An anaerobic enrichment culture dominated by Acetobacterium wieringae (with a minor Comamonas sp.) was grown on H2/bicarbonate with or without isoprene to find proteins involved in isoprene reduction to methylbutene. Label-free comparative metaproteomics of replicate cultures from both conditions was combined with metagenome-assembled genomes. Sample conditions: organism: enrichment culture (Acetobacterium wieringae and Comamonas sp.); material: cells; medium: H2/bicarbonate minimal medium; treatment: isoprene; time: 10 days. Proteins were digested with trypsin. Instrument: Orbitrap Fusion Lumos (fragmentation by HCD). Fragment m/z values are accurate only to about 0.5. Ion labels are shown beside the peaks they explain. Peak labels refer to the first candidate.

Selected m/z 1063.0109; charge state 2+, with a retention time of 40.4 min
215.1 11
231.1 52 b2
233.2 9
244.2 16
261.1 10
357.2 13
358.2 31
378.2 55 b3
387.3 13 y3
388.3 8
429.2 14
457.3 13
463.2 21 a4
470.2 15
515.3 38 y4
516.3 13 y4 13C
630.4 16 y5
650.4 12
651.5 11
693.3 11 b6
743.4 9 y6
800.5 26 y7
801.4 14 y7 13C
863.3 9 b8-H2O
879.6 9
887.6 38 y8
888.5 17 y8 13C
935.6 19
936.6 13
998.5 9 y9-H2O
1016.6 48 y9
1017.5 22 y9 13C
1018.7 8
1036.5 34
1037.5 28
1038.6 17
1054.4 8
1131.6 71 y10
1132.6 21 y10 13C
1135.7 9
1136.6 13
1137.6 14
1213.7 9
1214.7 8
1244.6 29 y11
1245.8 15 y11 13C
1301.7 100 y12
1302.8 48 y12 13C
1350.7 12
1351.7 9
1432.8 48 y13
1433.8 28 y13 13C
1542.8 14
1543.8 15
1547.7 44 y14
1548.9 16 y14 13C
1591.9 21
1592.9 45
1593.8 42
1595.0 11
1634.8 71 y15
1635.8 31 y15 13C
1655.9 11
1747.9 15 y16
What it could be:
1. TEFLSDMGLDESGLDQVIR - very high, 99%
Chemical formula: C90H145N23O34S | Precursor error: +1.3 ppm | Share of listed intensity explained: 64% | Bonds covered: 15 of 18 | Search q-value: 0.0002 | Measured neutral mass: 2124.007 Da | Order taken from the database: T1-E2, V17-R19